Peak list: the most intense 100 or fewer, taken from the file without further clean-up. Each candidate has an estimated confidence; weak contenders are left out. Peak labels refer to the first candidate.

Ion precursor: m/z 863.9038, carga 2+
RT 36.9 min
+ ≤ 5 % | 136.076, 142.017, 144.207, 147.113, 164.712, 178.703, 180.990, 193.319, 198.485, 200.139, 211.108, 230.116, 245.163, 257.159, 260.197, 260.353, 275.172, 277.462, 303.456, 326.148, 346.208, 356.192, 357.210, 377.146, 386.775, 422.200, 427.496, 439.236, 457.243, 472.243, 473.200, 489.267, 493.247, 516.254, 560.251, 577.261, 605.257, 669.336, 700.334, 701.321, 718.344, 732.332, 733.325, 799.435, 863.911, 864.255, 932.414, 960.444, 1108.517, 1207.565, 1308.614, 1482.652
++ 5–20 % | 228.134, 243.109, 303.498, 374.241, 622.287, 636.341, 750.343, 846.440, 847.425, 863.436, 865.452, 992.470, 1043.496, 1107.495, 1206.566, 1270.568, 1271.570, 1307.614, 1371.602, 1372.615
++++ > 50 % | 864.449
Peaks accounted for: 147.113 (y1) | 275.172 (y2) | 346.208 (y3) | 493.247 (y4) | 622.287 (y5) | 750.343 (y6) | 992.470 (y8) | 1107.495 (y9) | 1270.568 (y10) | 1371.602 (y11) | 228.134 (b2) | 356.192 (b3) | 457.243 (b4) | 257.159 (y2-18) | 605.257 (y5-17) | 732.332 (y6-18) | 733.325 (y6-17) | 799.435 (y7-64) | 1043.496 (y9-64) | 1206.566 (y10-64) | 1307.614 (y11-64) | 1482.652 (y12-17) | 211.108 (b2-17) | 439.236 (b4-18) | 960.444 (b8-17) | 200.139 (a2) | 230.116 (int. QT) | 243.109 (int. NQ) | 136.076 (Imm-Y) | 1207.565 (y10-64 M+1) | 1271.570 (y10 M+1) | 1308.614 (y11-64 M+1) | 1372.615 (y11 M+1)
Proposed sequence: INQTYDELQEM(ox)AQK - confident
Chemical formula: C72H115N19O28S | Calculated mass: 1725.7880 Da | Precursor mass error: +2.9 ppm | Backbone bonds with an ion: 11 of 13 | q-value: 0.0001 | Species: Drosophila melanogaster | Neutral mass: 1725.793 Da

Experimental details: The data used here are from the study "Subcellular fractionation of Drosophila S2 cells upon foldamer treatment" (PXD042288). Species of origin: Drosophila melanogaster. Conditions of this sample: material: cultured cells; medium: Schneider's Drosophila medium; time: 48 h. Peptides were produced with trypsin as the protease. Instrument = Q Exactive HF; fragmentation = HCD.